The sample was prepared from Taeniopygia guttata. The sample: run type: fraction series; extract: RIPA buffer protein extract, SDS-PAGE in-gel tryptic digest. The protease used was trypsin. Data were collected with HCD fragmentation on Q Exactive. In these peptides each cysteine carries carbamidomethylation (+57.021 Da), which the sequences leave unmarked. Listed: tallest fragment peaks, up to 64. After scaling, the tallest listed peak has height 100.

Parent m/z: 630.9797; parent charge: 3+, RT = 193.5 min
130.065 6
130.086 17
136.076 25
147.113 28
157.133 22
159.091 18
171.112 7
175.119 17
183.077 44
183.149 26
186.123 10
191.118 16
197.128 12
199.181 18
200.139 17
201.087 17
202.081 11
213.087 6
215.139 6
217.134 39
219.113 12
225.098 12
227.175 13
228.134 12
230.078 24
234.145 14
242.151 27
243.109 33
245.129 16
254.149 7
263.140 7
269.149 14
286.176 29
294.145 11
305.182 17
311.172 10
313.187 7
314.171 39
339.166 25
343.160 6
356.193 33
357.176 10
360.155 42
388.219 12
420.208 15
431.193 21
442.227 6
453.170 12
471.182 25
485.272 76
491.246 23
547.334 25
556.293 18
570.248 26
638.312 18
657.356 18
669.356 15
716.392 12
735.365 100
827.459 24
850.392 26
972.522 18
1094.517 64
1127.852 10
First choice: (ac)-SAIQNLQPFDPFADASK - near certain
Mods: acetylation on the N-terminus
Formula: C85H127N21O28
Theoretical neutral mass: 1889.9159 Da
Precursor error: +0.7 ppm
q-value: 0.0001
Protein: Eukaryotic translation initiation factor 1 (EIF1, B5G1X8)
Protein positions: 2-18
Protein's organism: Taeniopygia guttata
Measured neutral mass: 1889.917 Da
Residues the ladder does not order: S1-A2, N5-L6, P8-F9
Marked peaks:
y(1)-NH3: 130.086
y(1): 147.113
b(2)-H2O: 183.077
b(2): 201.087
y(2): 234.145
a(3): 286.176
y(3): 305.182
int AIQ: 313.187
b(3): 314.171
int IQN: 356.193
int PFD: 360.155
y(4): 420.208
int DPFA: 431.193
b(4): 442.227
y(5): 491.246
y(6): 638.312
b(6): 669.356
y(7): 735.365
y(8): 850.392
y(10): 1094.517